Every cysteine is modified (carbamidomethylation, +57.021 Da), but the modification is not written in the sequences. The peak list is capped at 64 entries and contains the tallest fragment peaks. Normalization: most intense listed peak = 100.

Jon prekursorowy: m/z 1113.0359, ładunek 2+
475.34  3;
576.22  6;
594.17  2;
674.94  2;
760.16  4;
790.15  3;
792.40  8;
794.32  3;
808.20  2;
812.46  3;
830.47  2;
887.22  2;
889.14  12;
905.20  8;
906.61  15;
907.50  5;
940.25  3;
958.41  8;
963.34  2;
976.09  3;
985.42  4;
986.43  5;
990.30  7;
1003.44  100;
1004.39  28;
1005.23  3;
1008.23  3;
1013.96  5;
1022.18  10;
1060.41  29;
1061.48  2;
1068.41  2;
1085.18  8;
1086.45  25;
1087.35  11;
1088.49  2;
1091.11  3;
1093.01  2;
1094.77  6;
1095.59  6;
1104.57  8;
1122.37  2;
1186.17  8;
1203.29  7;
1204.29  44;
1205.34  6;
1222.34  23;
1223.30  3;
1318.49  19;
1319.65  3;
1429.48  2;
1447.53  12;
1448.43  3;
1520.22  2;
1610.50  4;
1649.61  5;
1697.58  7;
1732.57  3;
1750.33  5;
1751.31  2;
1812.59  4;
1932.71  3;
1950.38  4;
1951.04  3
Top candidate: VVTIDSYEDVTPNSETSLQK
Match confidence: 0.99
PTMs: none | Error: -7.8 ppm | Intensity explained: 64% | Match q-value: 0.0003
Fragment matches:
m/z 475.34: y4
m/z 576.22: y5
m/z 792.40: y7
m/z 1003.44: y9
m/z 1318.49: y12
m/z 1447.53: y13
m/z 1610.50: y14
m/z 1697.58: y15
m/z 1812.59: y16
m/z 963.34: y17 2+
m/z 1013.96: y18 2+
m/z 1022.18: b9
m/z 1222.34: b11
m/z 1649.61: b15
m/z 985.42: y9-H2O
m/z 986.43: y9-NH3
m/z 1086.45: y10-H2O
m/z 1429.48: y13-H2O
m/z 760.16: b7-H2O
m/z 1204.29: b11-H2O
m/z 1732.57: b16-H2O
m/z 1932.71: b18-H2O
m/z 889.14: b8-H2O or y8-NH3
m/z 906.61: y16 2+ or y8
m/z 1087.35: y10-H2O 13C
m/z 1205.34: b11-H2O 13C
m/z 1223.30: b11 13C
m/z 1448.43: y13 13C

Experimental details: The biological material was derived from Oryza sativa. Sample conditions: material: undifferentiated cultured cells; extract: tryptic digest; fraction: IEF fraction 1. The digestion used trypsin. Spectrometer: LTQ Orbitrap. MS2 resolution: low (0.5 m/z tolerance).